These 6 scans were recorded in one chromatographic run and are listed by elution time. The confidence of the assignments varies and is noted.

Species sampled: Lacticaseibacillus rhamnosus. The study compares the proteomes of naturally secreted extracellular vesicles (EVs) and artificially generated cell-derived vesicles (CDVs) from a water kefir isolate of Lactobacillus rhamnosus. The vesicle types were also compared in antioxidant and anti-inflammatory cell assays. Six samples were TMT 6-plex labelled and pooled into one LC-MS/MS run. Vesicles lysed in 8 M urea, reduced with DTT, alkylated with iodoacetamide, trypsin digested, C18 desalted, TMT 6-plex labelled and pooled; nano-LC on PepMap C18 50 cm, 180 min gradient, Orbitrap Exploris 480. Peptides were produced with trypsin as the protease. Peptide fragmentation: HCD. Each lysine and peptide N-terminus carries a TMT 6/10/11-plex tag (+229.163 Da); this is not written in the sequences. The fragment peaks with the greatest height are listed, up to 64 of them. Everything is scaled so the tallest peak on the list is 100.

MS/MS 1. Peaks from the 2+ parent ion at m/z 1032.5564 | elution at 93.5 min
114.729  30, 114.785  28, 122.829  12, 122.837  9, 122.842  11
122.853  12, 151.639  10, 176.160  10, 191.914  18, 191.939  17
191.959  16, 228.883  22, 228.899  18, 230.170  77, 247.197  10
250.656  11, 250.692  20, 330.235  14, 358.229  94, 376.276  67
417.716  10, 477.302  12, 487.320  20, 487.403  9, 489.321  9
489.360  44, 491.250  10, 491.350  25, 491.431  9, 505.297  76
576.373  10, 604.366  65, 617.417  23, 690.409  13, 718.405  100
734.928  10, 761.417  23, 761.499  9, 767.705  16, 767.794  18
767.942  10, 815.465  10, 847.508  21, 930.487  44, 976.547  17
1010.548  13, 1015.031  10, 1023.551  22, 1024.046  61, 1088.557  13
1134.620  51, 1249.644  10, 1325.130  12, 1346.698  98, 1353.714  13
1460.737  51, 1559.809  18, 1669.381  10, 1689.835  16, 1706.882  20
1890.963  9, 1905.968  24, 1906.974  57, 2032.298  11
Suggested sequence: QFVNPDSAEETQLK
Confidence in the match: confident
Mass error: +2.0 ppm
Residues the ladder does not order: S7-A8, E10-T11
Peak annotations:
114.729  30 <unknown>, 114.785  28 <unknown>, 122.829  12 <unknown>, 122.837  9 <unknown>, 122.842  11 <unknown>
122.853  12 <unknown>, 151.639  10 <unknown>, 176.160  10 <unknown>, 191.914  18 <unknown>, 191.939  17 <unknown>
191.959  16 <unknown>, 228.883  22 <unknown>, 228.899  18 <unknown>, 230.170  77 <intact tag>, 247.197  10 <unknown>
250.656  11 <unknown>, 250.692  20 <unknown>, 330.235  14 <a1>, 358.229  94 <b1>, 376.276  67 <y1>
417.716  10 <unknown>, 477.302  12 <a2>, 487.320  20 <unknown>, 487.403  9 <unknown>, 489.321  9 <unknown>
489.360  44 <y2>, 491.250  10 <unknown>, 491.350  25 <unknown>, 491.431  9 <unknown>, 505.297  76 <b2>
576.373  10 <a3>, 604.366  65 <b3>, 617.417  23 <y3>, 690.409  13 <a4>, 718.405  100 <b4>
734.928  10 <unknown>, 761.417  23 <unknown>, 761.499  9 <unknown>, 767.705  16 <unknown>, 767.794  18 <unknown>
767.942  10 <unknown>, 815.465  10 <b5>, 847.508  21 <y5>, 930.487  44 <b6>, 976.547  17 <y6>
1010.548  13 <unknown>, 1015.031  10 <unknown>, 1023.551  22 <precursor-H2O++>, 1024.046  61 <precursor-NH3++>, 1088.557  13 <b8>
1134.620  51 <y8>, 1249.644  10 <y9>, 1325.130  12 <unknown>, 1346.698  98 <y10>, 1353.714  13 <unknown>
1460.737  51 <y11>, 1559.809  18 <y12>, 1669.381  10 <unknown>, 1689.835  16 <unknown>, 1706.882  20 <y13>
1890.963  9 <unknown>, 1905.968  24 <unknown>, 1906.974  57 <unknown>, 2032.298  11 <unknown>

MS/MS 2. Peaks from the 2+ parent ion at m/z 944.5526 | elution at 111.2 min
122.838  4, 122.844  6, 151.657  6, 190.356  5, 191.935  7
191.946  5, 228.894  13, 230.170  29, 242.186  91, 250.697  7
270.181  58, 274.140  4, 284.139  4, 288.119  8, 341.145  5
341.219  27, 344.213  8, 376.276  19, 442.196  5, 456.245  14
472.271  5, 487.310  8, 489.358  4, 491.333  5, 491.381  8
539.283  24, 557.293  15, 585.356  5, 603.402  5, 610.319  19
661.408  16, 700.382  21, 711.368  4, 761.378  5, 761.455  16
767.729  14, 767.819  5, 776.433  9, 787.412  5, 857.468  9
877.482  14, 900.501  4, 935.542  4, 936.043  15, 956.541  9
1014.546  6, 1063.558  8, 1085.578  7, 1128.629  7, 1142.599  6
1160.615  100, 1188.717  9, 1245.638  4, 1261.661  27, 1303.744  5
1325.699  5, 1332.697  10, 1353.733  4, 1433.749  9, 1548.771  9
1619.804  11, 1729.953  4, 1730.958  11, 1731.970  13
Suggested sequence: NQIDSLNLSANIK
Confidence in the match: probable
Mass error: +4.0 ppm
Residues the ladder does not order: L8-A10
Peak annotations:
122.838  4 <unknown>, 122.844  6 <unknown>, 151.657  6 <unknown>, 190.356  5 <unknown>, 191.935  7 <unknown>
191.946  5 <unknown>, 228.894  13 <unknown>, 230.170  29 <intact tag>, 242.186  91 <unknown>, 250.697  7 <unknown>
270.181  58 <unknown>, 274.140  4 <unknown>, 284.139  4 <unknown>, 288.119  8 <unknown>, 341.145  5 <unknown>
341.219  27 <unknown>, 344.213  8 <b1>, 376.276  19 <y1>, 442.196  5 <unknown>, 456.245  14 <unknown>
472.271  5 <b2>, 487.310  8 <unknown>, 489.358  4 <y2>, 491.333  5 <unknown>, 491.381  8 <unknown>
539.283  24 <unknown>, 557.293  15 <unknown>, 585.356  5 <b3>, 603.402  5 <y3>, 610.319  19 <unknown>
661.408  16 <unknown>, 700.382  21 <b4>, 711.368  4 <unknown>, 761.378  5 <unknown>, 761.455  16 <unknown>
767.729  14 <unknown>, 767.819  5 <unknown>, 776.433  9 <unknown>, 787.412  5 <b5>, 857.468  9 <unknown>
877.482  14 <unknown>, 900.501  4 <b6>, 935.542  4 <precursor-H2O++>, 936.043  15 <precursor-NH3++>, 956.541  9 <unknown>
1014.546  6 <b7>, 1063.558  8 <unknown>, 1085.578  7 <unknown>, 1128.629  7 <unknown>, 1142.599  6 <unknown>
1160.615  100 <unknown>, 1188.717  9 <y9>, 1245.638  4 <unknown>, 1261.661  27 <unknown>, 1303.744  5 <y10>
1325.699  5 <unknown>, 1332.697  10 <unknown>, 1353.733  4 <unknown>, 1433.749  9 <unknown>, 1548.771  9 <unknown>
1619.804  11 <unknown>, 1729.953  4 <unknown>, 1730.958  11 <unknown>, 1731.970  13 <unknown>

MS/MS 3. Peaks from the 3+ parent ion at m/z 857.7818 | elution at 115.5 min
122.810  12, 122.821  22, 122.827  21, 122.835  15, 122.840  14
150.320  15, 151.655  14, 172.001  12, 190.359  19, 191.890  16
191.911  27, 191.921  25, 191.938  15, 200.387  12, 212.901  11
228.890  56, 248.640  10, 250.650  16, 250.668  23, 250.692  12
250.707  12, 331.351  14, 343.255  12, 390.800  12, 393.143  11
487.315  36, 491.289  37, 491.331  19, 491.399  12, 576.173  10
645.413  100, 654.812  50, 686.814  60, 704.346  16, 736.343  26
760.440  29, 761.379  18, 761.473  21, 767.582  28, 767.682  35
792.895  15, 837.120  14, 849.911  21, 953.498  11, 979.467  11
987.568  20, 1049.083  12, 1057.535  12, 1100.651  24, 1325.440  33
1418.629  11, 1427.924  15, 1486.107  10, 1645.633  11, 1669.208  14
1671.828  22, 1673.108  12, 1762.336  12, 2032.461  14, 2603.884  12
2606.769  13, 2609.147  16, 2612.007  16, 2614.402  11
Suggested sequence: LGANM[+15.9949]QMEHDVLNIDPATK
Confidence in the match: possible
Other possibilities: LGANMQM[+15.9949]EHDVLNIDPATK - unlikely
Positional isomers that this scan does not fully resolve.
Peak annotations (best match):
122.810  12 <unknown>, 122.821  22 <unknown>, 122.827  21 <unknown>, 122.835  15 <unknown>, 122.840  14 <unknown>
150.320  15 <unknown>, 151.655  14 <unknown>, 172.001  12 <unknown>, 190.359  19 <unknown>, 191.890  16 <unknown>
191.911  27 <unknown>, 191.921  25 <unknown>, 191.938  15 <unknown>, 200.387  12 <unknown>, 212.901  11 <unknown>
228.890  56 <unknown>, 248.640  10 <unknown>, 250.650  16 <unknown>, 250.668  23 <unknown>, 250.692  12 <unknown>
250.707  12 <unknown>, 331.351  14 <unknown>, 343.255  12 <b1>, 390.800  12 <unknown>, 393.143  11 <unknown>
487.315  36 <unknown>, 491.289  37 <unknown>, 491.331  19 <unknown>, 491.399  12 <unknown>, 576.173  10 <unknown>
645.413  100 <y4>, 654.812  50 <unknown>, 686.814  60 <b10++>, 704.346  16 <unknown>, 736.343  26 <b11++>
760.440  29 <y5>, 761.379  18 <unknown>, 761.473  21 <unknown>, 767.582  28 <unknown>, 767.682  35 <unknown>
792.895  15 <b12++>, 837.120  14 <unknown>, 849.911  21 <b13++>, 953.498  11 <unknown>, 979.467  11 <unknown>
987.568  20 <y7>, 1049.083  12 <unknown>, 1057.535  12 <unknown>, 1100.651  24 <y8>, 1325.440  33 <unknown>
1418.629  11 <unknown>, 1427.924  15 <unknown>, 1486.107  10 <unknown>, 1645.633  11 <unknown>, 1669.208  14 <unknown>
1671.828  22 <unknown>, 1673.108  12 <unknown>, 1762.336  12 <unknown>, 2032.461  14 <unknown>, 2603.884  12 <unknown>
2606.769  13 <unknown>, 2609.147  16 <unknown>, 2612.007  16 <unknown>, 2614.402  11 <unknown>

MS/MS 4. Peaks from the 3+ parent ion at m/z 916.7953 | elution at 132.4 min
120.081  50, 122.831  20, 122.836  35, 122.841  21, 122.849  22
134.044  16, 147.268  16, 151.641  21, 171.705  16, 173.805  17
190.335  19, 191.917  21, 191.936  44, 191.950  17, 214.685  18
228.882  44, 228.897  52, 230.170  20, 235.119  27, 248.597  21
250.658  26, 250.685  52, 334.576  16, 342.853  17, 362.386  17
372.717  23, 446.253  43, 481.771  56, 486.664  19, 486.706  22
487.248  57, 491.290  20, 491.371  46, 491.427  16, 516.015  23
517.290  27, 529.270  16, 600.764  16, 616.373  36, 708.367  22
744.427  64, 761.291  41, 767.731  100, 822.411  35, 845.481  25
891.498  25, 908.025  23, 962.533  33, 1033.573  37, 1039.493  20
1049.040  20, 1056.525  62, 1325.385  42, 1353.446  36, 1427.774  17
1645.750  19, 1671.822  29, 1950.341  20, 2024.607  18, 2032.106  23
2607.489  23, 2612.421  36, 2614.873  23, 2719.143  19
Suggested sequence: AALMQFAAASGEDVTPHNGTLFDR
Confidence in the match: probable
Mass error: +3.7 ppm
Residues the ladder does not order: A1-M4, A9-T15, P16-H17, G19-R24
Peak annotations:
120.081  50 <imm F>, 122.831  20 <unknown>, 122.836  35 <unknown>, 122.841  21 <unknown>, 122.849  22 <unknown>
134.044  16 <unknown>, 147.268  16 <unknown>, 151.641  21 <unknown>, 171.705  16 <unknown>, 173.805  17 <unknown>
190.335  19 <unknown>, 191.917  21 <unknown>, 191.936  44 <unknown>, 191.950  17 <unknown>, 214.685  18 <unknown>
228.882  44 <unknown>, 228.897  52 <unknown>, 230.170  20 <intact tag>, 235.119  27 <unknown>, 248.597  21 <unknown>
250.658  26 <unknown>, 250.685  52 <unknown>, 334.576  16 <unknown>, 342.853  17 <unknown>, 362.386  17 <unknown>
372.717  23 <unknown>, 446.253  43 <unknown>, 481.771  56 <unknown>, 486.664  19 <unknown>, 486.706  22 <unknown>
487.248  57 <unknown>, 491.290  20 <unknown>, 491.371  46 <unknown>, 491.427  16 <unknown>, 516.015  23 <unknown>
517.290  27 <unknown>, 529.270  16 <unknown>, 600.764  16 <unknown>, 616.373  36 <b4>, 708.367  22 <y6>
744.427  64 <b5>, 761.291  41 <unknown>, 767.731  100 <unknown>, 822.411  35 <y7>, 845.481  25 <unknown>
891.498  25 <b6>, 908.025  23 <unknown>, 962.533  33 <b7>, 1033.573  37 <b8>, 1039.493  20 <y9-NH3>
1049.040  20 <unknown>, 1056.525  62 <y9>, 1325.385  42 <unknown>, 1353.446  36 <unknown>, 1427.774  17 <unknown>
1645.750  19 <unknown>, 1671.822  29 <unknown>, 1950.341  20 <unknown>, 2024.607  18 <unknown>, 2032.106  23 <unknown>
2607.489  23 <unknown>, 2612.421  36 <unknown>, 2614.873  23 <unknown>, 2719.143  19 <unknown>

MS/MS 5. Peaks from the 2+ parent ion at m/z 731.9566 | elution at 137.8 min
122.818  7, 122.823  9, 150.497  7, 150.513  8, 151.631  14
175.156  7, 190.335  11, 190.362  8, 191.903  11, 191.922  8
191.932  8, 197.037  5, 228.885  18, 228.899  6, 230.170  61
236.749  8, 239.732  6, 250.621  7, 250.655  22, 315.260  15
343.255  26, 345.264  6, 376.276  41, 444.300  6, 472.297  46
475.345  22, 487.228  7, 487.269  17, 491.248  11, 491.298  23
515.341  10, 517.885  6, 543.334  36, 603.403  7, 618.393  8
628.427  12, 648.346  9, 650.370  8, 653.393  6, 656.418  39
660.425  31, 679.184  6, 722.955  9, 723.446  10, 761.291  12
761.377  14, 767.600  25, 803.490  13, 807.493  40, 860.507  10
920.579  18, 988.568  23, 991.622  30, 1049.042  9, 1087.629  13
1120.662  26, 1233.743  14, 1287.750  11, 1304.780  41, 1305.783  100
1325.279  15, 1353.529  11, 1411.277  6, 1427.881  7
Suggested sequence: LEALFGQVK
Confidence in the match: confident
Mass error: +1.7 ppm
Residues the ladder does not order: none
Peak annotations:
122.818  7 <unknown>, 122.823  9 <unknown>, 150.497  7 <unknown>, 150.513  8 <unknown>, 151.631  14 <unknown>
175.156  7 <unknown>, 190.335  11 <unknown>, 190.362  8 <unknown>, 191.903  11 <unknown>, 191.922  8 <unknown>
191.932  8 <unknown>, 197.037  5 <unknown>, 228.885  18 <unknown>, 228.899  6 <unknown>, 230.170  61 <intact tag>
236.749  8 <unknown>, 239.732  6 <unknown>, 250.621  7 <unknown>, 250.655  22 <unknown>, 315.260  15 <a1>
343.255  26 <b1>, 345.264  6 <unknown>, 376.276  41 <y1>, 444.300  6 <a2>, 472.297  46 <b2>
475.345  22 <y2>, 487.228  7 <unknown>, 487.269  17 <unknown>, 491.248  11 <unknown>, 491.298  23 <unknown>
515.341  10 <a3>, 517.885  6 <unknown>, 543.334  36 <b3>, 603.403  7 <y3>, 618.393  8 <unknown>
628.427  12 <a4>, 648.346  9 <unknown>, 650.370  8 <unknown>, 653.393  6 <unknown>, 656.418  39 <b4>
660.425  31 <y4>, 679.184  6 <unknown>, 722.955  9 <precursor-H2O++>, 723.446  10 <precursor-NH3++>, 761.291  12 <unknown>
761.377  14 <unknown>, 767.600  25 <unknown>, 803.490  13 <b5>, 807.493  40 <y5>, 860.507  10 <b6>
920.579  18 <y6>, 988.568  23 <b7>, 991.622  30 <y7>, 1049.042  9 <unknown>, 1087.629  13 <b8>
1120.662  26 <y8>, 1233.743  14 <unknown>, 1287.750  11 <unknown>, 1304.780  41 <unknown>, 1305.783  100 <unknown>
1325.279  15 <unknown>, 1353.529  11 <unknown>, 1411.277  6 <unknown>, 1427.881  7 <unknown>

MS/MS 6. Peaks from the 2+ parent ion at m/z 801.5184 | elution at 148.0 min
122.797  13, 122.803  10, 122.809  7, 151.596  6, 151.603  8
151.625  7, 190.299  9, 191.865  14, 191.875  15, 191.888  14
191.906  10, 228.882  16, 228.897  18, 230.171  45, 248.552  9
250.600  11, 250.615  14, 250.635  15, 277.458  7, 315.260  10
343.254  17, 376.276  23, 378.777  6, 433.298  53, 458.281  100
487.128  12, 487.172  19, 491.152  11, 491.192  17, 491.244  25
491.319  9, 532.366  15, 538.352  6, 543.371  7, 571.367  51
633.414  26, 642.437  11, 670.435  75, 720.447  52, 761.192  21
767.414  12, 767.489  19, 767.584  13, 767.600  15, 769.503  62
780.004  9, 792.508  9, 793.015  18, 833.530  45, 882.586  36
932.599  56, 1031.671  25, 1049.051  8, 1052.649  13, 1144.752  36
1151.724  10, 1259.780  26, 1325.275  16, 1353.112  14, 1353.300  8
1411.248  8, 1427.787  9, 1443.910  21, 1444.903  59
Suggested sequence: LDLVVLSTVGK
Confidence in the match: confident
Mass error: +3.3 ppm
Residues the ladder does not order: none
Peak annotations:
122.797  13 <unknown>, 122.803  10 <unknown>, 122.809  7 <unknown>, 151.596  6 <unknown>, 151.603  8 <unknown>
151.625  7 <unknown>, 190.299  9 <unknown>, 191.865  14 <unknown>, 191.875  15 <unknown>, 191.888  14 <unknown>
191.906  10 <unknown>, 228.882  16 <unknown>, 228.897  18 <unknown>, 230.171  45 <intact tag>, 248.552  9 <unknown>
250.600  11 <unknown>, 250.615  14 <unknown>, 250.635  15 <unknown>, 277.458  7 <unknown>, 315.260  10 <a1>
343.254  17 <b1>, 376.276  23 <y1>, 378.777  6 <unknown>, 433.298  53 <y2>, 458.281  100 <b2>
487.128  12 <unknown>, 487.172  19 <unknown>, 491.152  11 <unknown>, 491.192  17 <unknown>, 491.244  25 <unknown>
491.319  9 <unknown>, 532.366  15 <y3>, 538.352  6 <unknown>, 543.371  7 <a3>, 571.367  51 <b3>
633.414  26 <y4>, 642.437  11 <a4>, 670.435  75 <b4>, 720.447  52 <y5>, 761.192  21 <unknown>
767.414  12 <unknown>, 767.489  19 <unknown>, 767.584  13 <unknown>, 767.600  15 <unknown>, 769.503  62 <b5>
780.004  9 <unknown>, 792.508  9 <precursor-H2O++>, 793.015  18 <unknown>, 833.530  45 <y6>, 882.586  36 <b6>
932.599  56 <y7>, 1031.671  25 <y8>, 1049.051  8 <unknown>, 1052.649  13 <b8-H2O>, 1144.752  36 <y9>
1151.724  10 <b9-H2O>, 1259.780  26 <y10>, 1325.275  16 <unknown>, 1353.112  14 <unknown>, 1353.300  8 <unknown>
1411.248  8 <unknown>, 1427.787  9 <unknown>, 1443.910  21 <unknown>, 1444.903  59 <unknown>